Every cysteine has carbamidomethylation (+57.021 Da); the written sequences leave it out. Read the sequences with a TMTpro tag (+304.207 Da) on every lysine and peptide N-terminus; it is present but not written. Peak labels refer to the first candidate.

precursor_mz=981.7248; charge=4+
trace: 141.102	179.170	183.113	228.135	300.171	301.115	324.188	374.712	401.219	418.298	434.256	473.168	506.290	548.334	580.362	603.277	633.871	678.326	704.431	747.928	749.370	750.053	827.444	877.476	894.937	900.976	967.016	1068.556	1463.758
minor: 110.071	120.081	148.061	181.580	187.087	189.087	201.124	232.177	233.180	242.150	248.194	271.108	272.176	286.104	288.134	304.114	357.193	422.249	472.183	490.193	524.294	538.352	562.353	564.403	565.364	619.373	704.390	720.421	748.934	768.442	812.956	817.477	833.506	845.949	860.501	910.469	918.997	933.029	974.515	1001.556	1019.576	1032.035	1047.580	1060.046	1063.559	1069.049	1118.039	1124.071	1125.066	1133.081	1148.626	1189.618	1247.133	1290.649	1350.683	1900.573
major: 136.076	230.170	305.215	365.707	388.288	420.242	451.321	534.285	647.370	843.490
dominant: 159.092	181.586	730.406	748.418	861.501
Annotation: 148.061 [y1+], 420.242 [b1+], 534.285 [b2+], 647.370 [b3+], 748.418 [b4+], 861.501 [b5+], 1047.580 [b6+], 1148.626 [b7+], 1350.683 [b9+], 1063.559 [y7-H3PO4+], 812.956 [y9-H3PO4++], 877.476 [y10-H3PO4++], 1118.039 [y14-H3PO4++], 730.406 [b4-H2O+], 843.490 [b5-H2O+], 506.290 [a2+], 619.373 [a3+], 720.421 [a4+], 833.506 [a5+], 189.087 [int TS], 228.135 [int NL], 242.150 [int LQ], 272.176 [int LW-CO], 286.104 [int TSD-H2O], 288.134 [int WT], 300.171 [int LW], 301.115 [int QGD], 304.114 [int TSD], 401.219 [int TLW], 490.193 [int WTSD], 548.334 [int KD], 562.353 [int EK], 159.092 [Imm-W], 305.215 [whole tag]
Proposed sequence: DNLTLWTSDLQGDQT[+79.9663]EEKS[+79.9663]KDEGLE (prob. 98%)
Modifications: phosphorylation on T15 and phosphorylation on S19
Chemical formula: C143[13C]21H264N34[15N]6O65P2
Calculated mass: 3922.8584 Da
Explained intensity: 55%
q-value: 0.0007
Protein match: 14-3-3 protein I (14-3-3I, C0H4V6)
Position in protein: 238-262
Taxon: Plasmodium falciparum
Precursor neutral mass: 3922.870 Da
Residues the ladder does not order: S8-D9, L10-L24

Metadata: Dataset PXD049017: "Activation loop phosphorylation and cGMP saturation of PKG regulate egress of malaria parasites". Sampled organism(s): Plasmodium falciparum 3D7. Conditions of this sample: strain: 3D7; material: schizonts; treatment: compound 2 for 2 h then washout for 15 min; extract: phosphopeptides (SMOAC TiO2 and Fe-NTA), high pH reversed-phase fraction; tmt mix: PKG-GFP control, pkg T695A and pkg T695E lines (rapamycin treated), 3 biological x 2 technical replicates; fraction: 4. Digestion protease: trypsin. MS/MS on Orbitrap Eclipse, fragmentation by HCD.